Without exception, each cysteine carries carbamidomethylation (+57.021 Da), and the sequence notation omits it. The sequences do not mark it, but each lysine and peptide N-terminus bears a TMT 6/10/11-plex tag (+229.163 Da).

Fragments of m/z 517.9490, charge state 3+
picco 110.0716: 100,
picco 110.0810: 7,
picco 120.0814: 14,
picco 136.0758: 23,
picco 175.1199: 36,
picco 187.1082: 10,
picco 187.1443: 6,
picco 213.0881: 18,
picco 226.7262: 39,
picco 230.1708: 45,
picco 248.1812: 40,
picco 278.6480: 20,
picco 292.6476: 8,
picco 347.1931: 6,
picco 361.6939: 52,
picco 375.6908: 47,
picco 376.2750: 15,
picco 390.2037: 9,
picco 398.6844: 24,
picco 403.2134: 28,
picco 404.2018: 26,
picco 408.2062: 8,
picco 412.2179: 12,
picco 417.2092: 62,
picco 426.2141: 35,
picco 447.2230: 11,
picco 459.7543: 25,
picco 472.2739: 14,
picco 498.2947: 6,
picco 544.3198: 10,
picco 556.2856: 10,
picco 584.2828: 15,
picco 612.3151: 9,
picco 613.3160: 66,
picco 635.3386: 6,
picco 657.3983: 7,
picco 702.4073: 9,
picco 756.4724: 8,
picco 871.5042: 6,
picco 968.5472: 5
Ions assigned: y1 +R (175.12), y5 (544.32), y6 +L (657.40), y7 +V (756.47), y8 +D (871.50), y9 +P (968.55), b1 +C (390.20), b2 +G (447.22), b3 +H (584.28), b3(2+) (292.65), b5(2+) +PD (398.68), a3 (556.29), immonium H (110.07), whole tag (230.17)
Sequence: CGHPDVLAQVAR (strong)
Elemental formula: C63[13C]4H111N20[15N]O19S
Precursor mass error: +3.9 ppm
Matched intensity: 33%
Cleavages seen: 8 of 11
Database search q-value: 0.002
Precursor neutral mass: 1550.825 Da
Order not shown by the fragments: A8-A11

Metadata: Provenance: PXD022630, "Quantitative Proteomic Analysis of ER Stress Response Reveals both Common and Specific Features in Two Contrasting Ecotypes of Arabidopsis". Species sampled: Arabidopsis thaliana. Conditions of this sample: material: whole seedlings. The protein sample was treated with trypsin for digestion. Mass spectrometer Q Exactive, fragmentation HCD.